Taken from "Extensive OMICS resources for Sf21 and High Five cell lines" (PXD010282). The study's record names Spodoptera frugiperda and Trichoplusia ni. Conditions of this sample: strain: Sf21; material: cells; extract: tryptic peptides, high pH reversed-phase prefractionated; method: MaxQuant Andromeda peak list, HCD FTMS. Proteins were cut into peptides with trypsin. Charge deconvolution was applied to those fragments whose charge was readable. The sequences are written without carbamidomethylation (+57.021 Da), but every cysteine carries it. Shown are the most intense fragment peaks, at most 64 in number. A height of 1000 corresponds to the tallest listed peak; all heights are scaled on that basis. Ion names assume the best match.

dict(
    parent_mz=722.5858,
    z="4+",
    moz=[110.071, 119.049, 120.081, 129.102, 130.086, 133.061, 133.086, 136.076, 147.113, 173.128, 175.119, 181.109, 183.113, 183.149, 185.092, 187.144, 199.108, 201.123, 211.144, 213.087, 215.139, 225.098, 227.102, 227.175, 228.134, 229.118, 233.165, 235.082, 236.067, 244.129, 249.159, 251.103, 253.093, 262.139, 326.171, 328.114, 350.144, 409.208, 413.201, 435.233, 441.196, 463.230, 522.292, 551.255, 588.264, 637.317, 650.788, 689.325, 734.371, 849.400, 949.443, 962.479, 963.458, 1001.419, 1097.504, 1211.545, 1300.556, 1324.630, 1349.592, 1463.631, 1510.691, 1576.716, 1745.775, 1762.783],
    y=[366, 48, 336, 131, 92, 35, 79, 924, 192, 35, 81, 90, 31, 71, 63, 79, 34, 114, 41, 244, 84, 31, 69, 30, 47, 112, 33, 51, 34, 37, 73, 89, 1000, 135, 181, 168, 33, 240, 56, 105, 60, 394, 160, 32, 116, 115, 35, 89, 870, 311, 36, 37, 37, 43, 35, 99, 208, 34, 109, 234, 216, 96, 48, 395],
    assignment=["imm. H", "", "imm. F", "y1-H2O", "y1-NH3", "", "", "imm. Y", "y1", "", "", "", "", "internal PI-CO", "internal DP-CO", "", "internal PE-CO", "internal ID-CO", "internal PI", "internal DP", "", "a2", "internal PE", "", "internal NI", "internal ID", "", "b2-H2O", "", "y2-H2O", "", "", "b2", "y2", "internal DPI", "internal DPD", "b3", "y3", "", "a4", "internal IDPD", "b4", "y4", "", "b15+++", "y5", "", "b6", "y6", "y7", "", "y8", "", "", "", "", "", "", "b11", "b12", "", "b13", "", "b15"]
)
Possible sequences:
  HDPIPEFW[Trp->Kynurenin]EGHNIADYIDPDIFDK, probability 80%